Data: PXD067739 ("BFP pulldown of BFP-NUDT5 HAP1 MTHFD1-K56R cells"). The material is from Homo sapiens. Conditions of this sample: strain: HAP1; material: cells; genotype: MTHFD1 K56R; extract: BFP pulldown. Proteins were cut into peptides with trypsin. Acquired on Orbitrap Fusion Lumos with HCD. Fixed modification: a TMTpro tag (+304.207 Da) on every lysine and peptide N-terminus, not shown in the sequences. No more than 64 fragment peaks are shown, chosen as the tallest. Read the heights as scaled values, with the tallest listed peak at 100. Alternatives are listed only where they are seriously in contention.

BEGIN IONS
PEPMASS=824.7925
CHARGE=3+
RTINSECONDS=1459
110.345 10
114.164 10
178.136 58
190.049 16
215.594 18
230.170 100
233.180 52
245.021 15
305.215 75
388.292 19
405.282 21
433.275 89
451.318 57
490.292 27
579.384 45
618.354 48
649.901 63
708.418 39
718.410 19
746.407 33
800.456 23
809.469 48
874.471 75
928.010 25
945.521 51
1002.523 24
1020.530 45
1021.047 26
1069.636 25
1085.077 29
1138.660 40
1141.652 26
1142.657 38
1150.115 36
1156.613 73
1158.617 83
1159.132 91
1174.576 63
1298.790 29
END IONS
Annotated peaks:
ion	m/z
b1	433.275
cleaved tag	305.215
b5	874.471
y6(2+)	649.901
b9	1174.576
y1	451.318
b6	945.521
y4	809.469
b3	618.354
y2	579.384
y3	708.418
b4	746.407
y6	1298.790
b2	490.292
y12(2+)	928.010
b7	1002.523
a1	405.282
Hits:
1. QGQQQAGGDGKTEQK (confidence 99%)
Modified residues: only the fixed ones; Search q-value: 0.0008; Taxon: Homo sapiens